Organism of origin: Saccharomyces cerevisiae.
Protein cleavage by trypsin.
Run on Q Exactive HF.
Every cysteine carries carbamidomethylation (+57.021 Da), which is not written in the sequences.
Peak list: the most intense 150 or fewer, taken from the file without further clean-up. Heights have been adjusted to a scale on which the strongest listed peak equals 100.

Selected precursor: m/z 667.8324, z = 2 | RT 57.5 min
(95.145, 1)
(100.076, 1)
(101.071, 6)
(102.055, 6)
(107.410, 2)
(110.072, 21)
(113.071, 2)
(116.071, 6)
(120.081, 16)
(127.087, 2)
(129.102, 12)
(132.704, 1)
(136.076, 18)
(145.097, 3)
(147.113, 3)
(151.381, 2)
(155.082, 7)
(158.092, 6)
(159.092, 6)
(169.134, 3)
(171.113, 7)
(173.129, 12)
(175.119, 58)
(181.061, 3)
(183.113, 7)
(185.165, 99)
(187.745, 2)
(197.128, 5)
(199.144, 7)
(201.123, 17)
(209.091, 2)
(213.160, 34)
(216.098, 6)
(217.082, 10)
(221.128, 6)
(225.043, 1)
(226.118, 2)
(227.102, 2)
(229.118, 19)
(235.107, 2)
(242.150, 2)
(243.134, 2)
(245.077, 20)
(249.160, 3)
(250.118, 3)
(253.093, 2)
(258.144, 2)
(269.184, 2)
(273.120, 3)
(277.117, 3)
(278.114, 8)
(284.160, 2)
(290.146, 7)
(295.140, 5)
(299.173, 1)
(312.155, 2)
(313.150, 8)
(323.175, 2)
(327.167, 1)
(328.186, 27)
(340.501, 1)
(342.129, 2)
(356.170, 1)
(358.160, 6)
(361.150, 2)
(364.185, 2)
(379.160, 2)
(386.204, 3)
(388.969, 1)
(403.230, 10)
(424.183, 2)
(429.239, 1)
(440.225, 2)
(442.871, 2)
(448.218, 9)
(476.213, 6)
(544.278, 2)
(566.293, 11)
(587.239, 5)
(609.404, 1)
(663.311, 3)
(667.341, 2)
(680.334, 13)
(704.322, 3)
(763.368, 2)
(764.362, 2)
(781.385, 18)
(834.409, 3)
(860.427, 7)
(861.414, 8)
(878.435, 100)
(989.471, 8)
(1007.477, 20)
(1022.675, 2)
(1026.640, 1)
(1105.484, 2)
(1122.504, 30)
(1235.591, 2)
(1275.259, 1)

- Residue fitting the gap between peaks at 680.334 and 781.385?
  The step is 101.051; threonine (T) has residue mass 101.048 and matches it.

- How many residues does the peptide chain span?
  It contains 11 residues.

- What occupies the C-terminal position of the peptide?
  Arginine, R.

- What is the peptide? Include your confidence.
  VLDEPTNYLDR - very high, 99%

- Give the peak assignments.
  y7 (878.44); a2 (185.17); y1 (175.12); b2 (213.16); y9 (1122.50); b3 (328.19); DE internal (245.08); y8 (1007.48); LD internal (229.12); Imm-Y (136.08); y6 (781.39); LD-28 internal (201.12); y5 (680.33); y4 (566.29); y3 (403.23); DE-28 internal (217.08); PTN internal (313.15); y8-18 (989.47); y7-17 (861.41); NY internal (278.11); y7-18 (860.43); y2 (290.15); Imm-E (102.06); LDE internal (358.16); TN internal (216.10); PTNY internal (476.21); y1-17 (158.09); PTN-18 internal (295.14); y2-17 (273.12); NY-28 internal (250.12); PTNYLD internal (704.32); y5-17 (663.31); y3-17 (386.20); EP internal (227.10); y9-17 (1105.48); EP-18 internal (209.09); TNY-18 internal (361.15); TNY internal (379.16); y10 (1235.59); y6-17 (764.36); DEP internal (342.13); y6-18 (763.37)

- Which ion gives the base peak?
  The m/z 878.435 peak is y7, meaning the last 7 residues (PTNYLDR), charge 1+.

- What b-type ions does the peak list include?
  b2 and b3.

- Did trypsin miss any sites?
  The peptide contains none.

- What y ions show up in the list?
  y1, y2, y3, y4, y5, y6, y7, y8, y9 and y10.